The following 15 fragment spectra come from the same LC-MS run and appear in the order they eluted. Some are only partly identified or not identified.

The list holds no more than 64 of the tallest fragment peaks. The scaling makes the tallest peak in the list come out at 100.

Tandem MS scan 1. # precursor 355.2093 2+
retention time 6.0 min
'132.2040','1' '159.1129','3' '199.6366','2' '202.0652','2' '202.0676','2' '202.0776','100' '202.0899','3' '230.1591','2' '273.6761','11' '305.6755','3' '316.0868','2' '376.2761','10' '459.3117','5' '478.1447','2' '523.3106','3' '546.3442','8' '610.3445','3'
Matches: no peptide assigned
Neutral mass: 708.404 Da

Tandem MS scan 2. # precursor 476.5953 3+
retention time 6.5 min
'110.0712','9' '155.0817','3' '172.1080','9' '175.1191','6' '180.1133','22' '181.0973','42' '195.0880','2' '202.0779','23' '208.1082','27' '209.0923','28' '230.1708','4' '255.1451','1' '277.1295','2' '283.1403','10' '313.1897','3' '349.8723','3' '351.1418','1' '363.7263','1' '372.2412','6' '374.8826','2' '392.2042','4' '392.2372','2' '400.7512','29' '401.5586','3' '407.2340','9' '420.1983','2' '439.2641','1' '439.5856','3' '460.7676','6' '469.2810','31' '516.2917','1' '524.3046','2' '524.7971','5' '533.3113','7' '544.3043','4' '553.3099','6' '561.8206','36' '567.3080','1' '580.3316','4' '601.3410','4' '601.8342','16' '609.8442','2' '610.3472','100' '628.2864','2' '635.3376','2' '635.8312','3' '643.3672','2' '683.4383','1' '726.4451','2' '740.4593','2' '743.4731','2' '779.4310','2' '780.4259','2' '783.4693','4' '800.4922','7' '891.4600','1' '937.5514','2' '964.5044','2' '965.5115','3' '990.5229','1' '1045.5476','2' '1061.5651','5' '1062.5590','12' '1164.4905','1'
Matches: no reliable match
Neutral mass: 1426.764 Da

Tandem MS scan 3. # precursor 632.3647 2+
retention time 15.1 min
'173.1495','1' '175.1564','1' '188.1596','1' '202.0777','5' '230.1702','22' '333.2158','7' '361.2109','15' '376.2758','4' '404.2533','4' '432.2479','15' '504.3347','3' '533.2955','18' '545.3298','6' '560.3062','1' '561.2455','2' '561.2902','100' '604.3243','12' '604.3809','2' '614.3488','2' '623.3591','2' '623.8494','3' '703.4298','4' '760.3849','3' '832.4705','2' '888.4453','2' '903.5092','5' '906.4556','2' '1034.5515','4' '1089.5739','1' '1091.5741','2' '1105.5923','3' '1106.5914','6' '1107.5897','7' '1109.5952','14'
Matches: unassigned
Neutral mass: 1262.715 Da

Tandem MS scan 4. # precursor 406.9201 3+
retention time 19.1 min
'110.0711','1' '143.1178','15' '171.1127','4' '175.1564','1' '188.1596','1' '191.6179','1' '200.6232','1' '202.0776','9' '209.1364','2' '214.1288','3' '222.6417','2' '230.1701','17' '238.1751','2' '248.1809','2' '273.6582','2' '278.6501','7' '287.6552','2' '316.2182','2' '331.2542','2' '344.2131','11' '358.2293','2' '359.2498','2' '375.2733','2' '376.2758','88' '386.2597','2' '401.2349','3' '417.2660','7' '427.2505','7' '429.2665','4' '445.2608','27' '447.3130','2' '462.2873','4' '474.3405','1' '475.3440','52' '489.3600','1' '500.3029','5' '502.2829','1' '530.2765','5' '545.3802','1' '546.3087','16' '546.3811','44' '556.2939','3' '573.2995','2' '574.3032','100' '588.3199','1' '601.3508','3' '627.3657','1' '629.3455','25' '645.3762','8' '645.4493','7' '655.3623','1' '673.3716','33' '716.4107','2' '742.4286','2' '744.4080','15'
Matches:
1) (tmt)-NTEVAVK(tmt): good
Modifications: a TMT 6/10/11-plex tag on the N-terminus and a TMT 6/10/11-plex tag on K7
Neutral mass: 1217.738 Da
Stretches of unproven order: none
Assignments:
y_1: 376.2758
y_2: 475.3440
y_2²⁺: 238.1751
y_3: 546.3811
y_4: 645.4493
b_1: 344.2131
b_2: 445.2608
b_3: 574.3032
b_4: 673.3716
b_5: 744.4080
y_1-NH3: 359.2498
y_6-H2O²⁺: 429.2665
b_2-H2O: 427.2505
b_3-H2O: 556.2939
b_4-H2O: 655.3623
a_1: 316.2182
a_2: 417.2660
a_3: 546.3087
a_4: 645.3762
a_5: 716.4107
int VA-CO: 143.1178
int VA: 171.1127
whole tag: 230.1701

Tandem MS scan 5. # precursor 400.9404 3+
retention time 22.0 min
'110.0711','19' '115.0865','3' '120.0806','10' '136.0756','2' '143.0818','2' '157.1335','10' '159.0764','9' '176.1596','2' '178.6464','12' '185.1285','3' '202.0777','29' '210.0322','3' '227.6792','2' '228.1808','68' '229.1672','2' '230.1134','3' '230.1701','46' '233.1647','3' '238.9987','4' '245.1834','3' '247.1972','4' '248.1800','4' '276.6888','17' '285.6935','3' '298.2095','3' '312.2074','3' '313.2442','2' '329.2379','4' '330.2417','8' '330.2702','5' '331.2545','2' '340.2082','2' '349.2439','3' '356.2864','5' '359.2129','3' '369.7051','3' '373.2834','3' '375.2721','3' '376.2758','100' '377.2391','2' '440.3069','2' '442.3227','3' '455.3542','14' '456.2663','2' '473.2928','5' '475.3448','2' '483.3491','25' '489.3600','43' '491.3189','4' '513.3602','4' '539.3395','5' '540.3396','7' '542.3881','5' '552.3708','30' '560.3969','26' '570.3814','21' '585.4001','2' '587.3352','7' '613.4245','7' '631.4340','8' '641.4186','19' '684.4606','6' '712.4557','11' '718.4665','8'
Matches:
1) (tmt)-LNLAAIK(tmt): tentative
Neutral mass: 1199.799 Da
Assignments:
y_1: 376.2758
y_2: 489.3600
y_2²⁺: 245.1834
y_3: 560.3969
y_4: 631.4340
b_3: 570.3814
b_4: 641.4186
b_5: 712.4557
y_4-H2O: 613.4245
b_3-H2O: 552.3708
a_3: 542.3881
a_5: 684.4606
whole tag: 230.1701

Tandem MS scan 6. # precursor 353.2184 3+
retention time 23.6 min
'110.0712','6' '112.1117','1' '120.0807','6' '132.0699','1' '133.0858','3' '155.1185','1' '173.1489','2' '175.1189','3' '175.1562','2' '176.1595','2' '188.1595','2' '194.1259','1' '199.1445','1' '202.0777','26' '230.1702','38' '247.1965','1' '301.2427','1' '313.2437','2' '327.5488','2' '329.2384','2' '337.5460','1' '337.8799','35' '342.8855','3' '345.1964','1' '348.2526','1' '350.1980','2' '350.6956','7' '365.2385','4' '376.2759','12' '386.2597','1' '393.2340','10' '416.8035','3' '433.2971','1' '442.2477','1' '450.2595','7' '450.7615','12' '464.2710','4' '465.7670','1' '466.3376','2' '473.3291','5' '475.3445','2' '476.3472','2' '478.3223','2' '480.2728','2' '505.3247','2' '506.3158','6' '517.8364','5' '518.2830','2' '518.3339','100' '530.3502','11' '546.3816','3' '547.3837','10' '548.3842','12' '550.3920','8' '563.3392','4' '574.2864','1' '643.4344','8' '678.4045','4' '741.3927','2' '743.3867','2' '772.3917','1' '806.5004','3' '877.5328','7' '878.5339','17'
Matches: unknown
Neutral mass: 1056.633 Da

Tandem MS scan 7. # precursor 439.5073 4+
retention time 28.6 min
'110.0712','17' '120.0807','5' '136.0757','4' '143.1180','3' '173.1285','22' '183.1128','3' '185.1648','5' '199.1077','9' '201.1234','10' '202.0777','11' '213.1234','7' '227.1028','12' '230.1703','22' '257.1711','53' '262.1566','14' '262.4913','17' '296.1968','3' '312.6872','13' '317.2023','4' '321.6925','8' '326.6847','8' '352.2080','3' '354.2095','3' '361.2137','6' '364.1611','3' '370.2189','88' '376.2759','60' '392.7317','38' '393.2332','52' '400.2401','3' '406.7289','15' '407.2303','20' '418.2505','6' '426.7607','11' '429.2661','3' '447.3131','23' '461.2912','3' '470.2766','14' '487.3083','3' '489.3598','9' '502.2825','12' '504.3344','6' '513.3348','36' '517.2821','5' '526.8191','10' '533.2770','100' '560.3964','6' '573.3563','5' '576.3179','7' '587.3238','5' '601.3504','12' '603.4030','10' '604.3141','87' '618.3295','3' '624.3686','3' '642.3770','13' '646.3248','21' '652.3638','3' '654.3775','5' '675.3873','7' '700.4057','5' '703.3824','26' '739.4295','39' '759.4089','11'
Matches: unknown
Neutral mass: 1754.000 Da

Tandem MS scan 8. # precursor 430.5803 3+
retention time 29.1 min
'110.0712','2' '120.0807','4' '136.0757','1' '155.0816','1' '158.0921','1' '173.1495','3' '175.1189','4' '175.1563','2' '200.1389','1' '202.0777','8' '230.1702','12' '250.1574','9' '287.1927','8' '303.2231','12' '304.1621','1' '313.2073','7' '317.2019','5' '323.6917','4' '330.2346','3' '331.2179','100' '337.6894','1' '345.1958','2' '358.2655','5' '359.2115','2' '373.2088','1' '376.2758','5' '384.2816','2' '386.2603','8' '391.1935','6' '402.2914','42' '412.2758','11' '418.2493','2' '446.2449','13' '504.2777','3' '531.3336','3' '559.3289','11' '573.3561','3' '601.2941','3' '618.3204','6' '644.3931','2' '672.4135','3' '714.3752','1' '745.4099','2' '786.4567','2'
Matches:
1) (tmt)-SELLNISER: firm
Modifications: a TMT 6/10/11-plex tag on the N-terminus
Neutral mass: 1288.719 Da
Stretches of unproven order: none
Assignments:
y_1: 175.1189
y_2: 304.1621
y_3: 391.1935
y_4: 504.2777
y_5: 618.3204
b_1: 317.2019
b_2: 446.2449
b_3: 559.3289
b_4: 672.4135
b_5: 786.4567
y_1-NH3: 158.0921
y_5-NH3: 601.2941
y_6-NH3: 714.3752
a_2: 418.2493
a_3: 531.3336
whole tag: 230.1702

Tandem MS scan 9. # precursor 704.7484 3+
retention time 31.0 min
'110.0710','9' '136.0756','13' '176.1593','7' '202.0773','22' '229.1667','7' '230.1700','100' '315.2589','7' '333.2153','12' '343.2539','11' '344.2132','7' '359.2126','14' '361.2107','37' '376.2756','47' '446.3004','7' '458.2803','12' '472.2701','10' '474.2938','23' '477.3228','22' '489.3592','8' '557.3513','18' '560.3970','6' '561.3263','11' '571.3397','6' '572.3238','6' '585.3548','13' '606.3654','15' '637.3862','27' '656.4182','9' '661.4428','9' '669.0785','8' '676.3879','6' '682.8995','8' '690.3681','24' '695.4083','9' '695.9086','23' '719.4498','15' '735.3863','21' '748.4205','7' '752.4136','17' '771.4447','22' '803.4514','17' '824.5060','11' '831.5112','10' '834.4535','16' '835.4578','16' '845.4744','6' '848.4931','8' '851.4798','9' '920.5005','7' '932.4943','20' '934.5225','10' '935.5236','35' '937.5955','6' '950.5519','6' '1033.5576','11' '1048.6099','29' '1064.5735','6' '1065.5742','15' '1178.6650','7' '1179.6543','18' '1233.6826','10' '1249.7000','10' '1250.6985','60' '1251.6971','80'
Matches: unidentified
Neutral mass: 2111.223 Da

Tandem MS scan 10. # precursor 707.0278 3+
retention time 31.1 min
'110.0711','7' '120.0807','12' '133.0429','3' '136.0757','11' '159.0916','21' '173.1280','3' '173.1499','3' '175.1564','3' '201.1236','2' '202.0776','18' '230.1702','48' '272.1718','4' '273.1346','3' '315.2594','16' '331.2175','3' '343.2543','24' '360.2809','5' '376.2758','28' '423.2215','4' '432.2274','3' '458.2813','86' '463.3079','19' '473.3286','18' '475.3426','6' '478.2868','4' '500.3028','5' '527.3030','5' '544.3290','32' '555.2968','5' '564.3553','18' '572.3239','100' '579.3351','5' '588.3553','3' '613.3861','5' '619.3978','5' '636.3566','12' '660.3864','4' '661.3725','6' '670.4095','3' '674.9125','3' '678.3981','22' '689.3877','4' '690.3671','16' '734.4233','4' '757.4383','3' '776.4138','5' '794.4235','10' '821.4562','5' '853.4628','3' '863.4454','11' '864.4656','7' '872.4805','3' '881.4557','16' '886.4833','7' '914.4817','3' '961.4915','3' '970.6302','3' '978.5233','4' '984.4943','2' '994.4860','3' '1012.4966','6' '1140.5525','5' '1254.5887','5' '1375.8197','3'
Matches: no reliable match
Neutral mass: 2118.062 Da

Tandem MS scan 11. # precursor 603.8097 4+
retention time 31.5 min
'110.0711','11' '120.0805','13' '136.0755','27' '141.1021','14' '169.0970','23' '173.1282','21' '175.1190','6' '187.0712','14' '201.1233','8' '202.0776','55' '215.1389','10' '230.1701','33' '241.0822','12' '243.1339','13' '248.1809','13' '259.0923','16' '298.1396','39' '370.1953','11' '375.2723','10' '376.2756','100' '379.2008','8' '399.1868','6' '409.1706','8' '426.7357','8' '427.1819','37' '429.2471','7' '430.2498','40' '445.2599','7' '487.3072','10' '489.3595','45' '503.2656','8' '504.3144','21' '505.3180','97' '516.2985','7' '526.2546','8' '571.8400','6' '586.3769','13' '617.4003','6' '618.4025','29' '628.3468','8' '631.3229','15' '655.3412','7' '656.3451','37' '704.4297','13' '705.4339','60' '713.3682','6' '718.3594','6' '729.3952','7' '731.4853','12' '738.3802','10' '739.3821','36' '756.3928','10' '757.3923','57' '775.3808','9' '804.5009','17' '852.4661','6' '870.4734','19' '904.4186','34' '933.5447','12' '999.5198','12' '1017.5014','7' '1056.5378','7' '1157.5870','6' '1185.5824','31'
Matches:
1) (tmt)-QSADSGEIEEENYEIIK(tmt): firm
Modifications: a TMT 6/10/11-plex tag on the N-terminus and a TMT 6/10/11-plex tag on K17
Neutral mass: 2411.210 Da
Stretches of unproven order: Q1-S2, E9-Y13, E14-I15
Assignments:
y_1: 376.2756
y_2: 489.3595
y_4: 731.4853
b_2: 445.2599
b_3: 516.2985
b_4: 631.3229
b_5: 718.3594
b_6: 775.3808
b_7: 904.4186
b_8: 1017.5014
imm Y: 136.0755
whole tag: 230.1701
Probably mixed in: (tmt)-AEPETLEGEPAEEVSIEK(tmt)/4 at m/z 604.57, with b_2 430.2498, y_2 505.3180, y_3 618.4025, b_4 656.3451, y_4 705.4339, b_5 757.3923, y_5 804.5009, b_6 870.4734, y_6 933.5447, b_7 999.5198, b_8 1056.5378, b_9 1185.5824

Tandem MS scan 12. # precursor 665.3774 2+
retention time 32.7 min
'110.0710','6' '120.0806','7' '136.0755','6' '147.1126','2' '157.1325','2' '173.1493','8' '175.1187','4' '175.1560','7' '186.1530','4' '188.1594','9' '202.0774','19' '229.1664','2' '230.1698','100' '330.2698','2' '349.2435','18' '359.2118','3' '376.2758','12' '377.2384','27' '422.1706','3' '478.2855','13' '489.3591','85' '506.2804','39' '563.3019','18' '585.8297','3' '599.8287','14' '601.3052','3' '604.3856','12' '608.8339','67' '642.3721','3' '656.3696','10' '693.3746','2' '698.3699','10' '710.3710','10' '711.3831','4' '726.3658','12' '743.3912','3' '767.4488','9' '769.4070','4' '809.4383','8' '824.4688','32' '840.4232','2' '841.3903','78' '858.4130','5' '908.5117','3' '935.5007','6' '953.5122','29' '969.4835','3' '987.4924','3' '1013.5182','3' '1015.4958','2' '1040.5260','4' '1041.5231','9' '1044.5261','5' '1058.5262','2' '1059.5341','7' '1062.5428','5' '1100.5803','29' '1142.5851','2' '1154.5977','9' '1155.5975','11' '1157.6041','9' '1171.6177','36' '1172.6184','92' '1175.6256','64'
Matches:
1) (tmt)-FEGYDK(tmt)L: good
Modifications: a TMT 6/10/11-plex tag on the N-terminus and a TMT 6/10/11-plex tag on K6
Neutral mass: 1328.740 Da
Stretches of unproven order: none
Assignments:
y_2: 489.3591
y_3: 604.3856
y_4: 767.4488
y_5: 824.4688
y_6: 953.5122
b_1: 377.2384
b_2: 506.2804
b_3: 563.3019
b_4: 726.3658
b_5: 841.3903
b_6²⁺: 599.8287
y_6-H2O: 935.5007
a_1: 349.2435
a_2: 478.2855
a_4: 698.3699
p-H2O²⁺: 656.3696
int GYDK(tmt): 693.3746
imm F: 120.0806
imm Y: 136.0755
whole tag: 230.1698

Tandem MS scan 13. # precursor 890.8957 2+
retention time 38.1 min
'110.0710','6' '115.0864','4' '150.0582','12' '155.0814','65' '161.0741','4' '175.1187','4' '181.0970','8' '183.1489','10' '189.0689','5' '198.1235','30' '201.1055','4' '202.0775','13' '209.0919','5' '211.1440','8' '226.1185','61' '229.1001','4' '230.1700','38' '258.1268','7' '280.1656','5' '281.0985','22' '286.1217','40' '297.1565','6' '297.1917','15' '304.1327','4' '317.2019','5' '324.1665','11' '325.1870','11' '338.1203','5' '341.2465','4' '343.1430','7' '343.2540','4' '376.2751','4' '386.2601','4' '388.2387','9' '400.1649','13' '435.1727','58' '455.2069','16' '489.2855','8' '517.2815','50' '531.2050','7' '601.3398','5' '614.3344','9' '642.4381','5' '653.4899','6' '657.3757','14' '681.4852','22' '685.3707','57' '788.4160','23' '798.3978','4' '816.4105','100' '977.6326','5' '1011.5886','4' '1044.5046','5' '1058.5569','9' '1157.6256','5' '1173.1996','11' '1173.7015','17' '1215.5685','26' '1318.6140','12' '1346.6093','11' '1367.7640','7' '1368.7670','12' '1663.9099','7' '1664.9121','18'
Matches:
1) (tmt)-SAEPAMPMGGGMPGMM: firm
Modifications: a TMT 6/10/11-plex tag on the N-terminus
Neutral mass: 1779.777 Da
Stretches of unproven order: P7-M8
Assignments:
y_1: 150.0582
y_2: 281.0985
y_3: 338.1203
y_4: 435.1727
b_1: 317.2019
b_2: 388.2387
b_3: 517.2815
b_4: 614.3344
b_5: 685.3707
b_6: 816.4105
b_8: 1044.5046
b_11: 1215.5685
b_12: 1346.6093
b_6-H2O: 798.3978
a_3: 489.2855
a_5: 657.3757
a_6: 788.4160
a_12: 1318.6140
int PMG: 286.1217
int PMGG: 343.1430
int PMGGG: 400.1649
int PMGGGM: 531.2050
whole tag: 230.1700

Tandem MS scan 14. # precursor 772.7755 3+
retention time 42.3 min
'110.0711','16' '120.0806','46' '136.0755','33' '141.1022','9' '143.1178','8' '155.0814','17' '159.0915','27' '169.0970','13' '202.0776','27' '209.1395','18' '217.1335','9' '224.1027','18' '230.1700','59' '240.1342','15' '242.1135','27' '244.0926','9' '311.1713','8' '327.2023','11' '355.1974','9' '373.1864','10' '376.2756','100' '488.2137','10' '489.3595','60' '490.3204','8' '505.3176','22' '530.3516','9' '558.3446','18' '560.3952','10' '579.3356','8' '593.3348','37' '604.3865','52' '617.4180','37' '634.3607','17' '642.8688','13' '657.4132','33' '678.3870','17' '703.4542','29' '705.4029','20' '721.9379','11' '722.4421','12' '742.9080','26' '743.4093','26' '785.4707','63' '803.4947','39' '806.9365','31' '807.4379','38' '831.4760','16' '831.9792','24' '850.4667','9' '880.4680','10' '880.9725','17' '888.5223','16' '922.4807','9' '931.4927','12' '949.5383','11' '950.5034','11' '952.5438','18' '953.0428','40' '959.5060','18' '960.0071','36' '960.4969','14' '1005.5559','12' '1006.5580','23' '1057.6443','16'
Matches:
1) (tmt)-TNLVQPFQDQIWGAIK(tmt): firm
Modifications: a TMT 6/10/11-plex tag on the N-terminus and a TMT 6/10/11-plex tag on K16
Neutral mass: 2315.305 Da
Stretches of unproven order: T1-L3, P6-I11
Assignments:
y_1: 376.2756
y_2: 489.3595
y_3: 560.3952
y_4: 617.4180
y_5: 803.4947
b_3: 558.3446
b_4: 657.4132
b_5: 785.4707
a_3: 530.3516
int NLV: 327.2023
int QPF: 373.1864
int PFQD: 488.2137
imm F: 120.0806
imm W: 159.0915
whole tag: 230.1700

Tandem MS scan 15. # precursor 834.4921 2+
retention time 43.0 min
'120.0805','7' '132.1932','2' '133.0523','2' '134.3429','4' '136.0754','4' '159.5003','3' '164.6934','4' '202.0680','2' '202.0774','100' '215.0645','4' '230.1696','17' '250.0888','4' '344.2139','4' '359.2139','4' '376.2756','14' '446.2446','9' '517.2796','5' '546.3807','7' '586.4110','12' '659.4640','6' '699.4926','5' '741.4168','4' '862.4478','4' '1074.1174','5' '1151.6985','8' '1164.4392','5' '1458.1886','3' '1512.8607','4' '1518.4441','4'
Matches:
1) (tmt)-ESAPFTFLGLK(tmt): good
Modifications: a TMT 6/10/11-plex tag on the N-terminus and a TMT 6/10/11-plex tag on K11
Neutral mass: 1666.970 Da
Stretches of unproven order: P4-T6, G9-L10
Assignments:
y_1: 376.2756
y_3: 546.3807
y_4: 659.4640
y_8: 1151.6985
b_1: 359.2139
b_2: 446.2446
b_3: 517.2796
b_6: 862.4478
imm F: 120.0805
whole tag: 230.1696

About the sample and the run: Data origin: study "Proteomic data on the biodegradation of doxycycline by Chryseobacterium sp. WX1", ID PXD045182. Species of origin: Chryseobacterium sp. P567. Experimental condition: strain: WX1; material: cells; time: 24 h; medium: doxycycline degradation medium. enzyme=trypsin. Which instrument and fragmentation? Orbitrap Exploris 480 and HCD.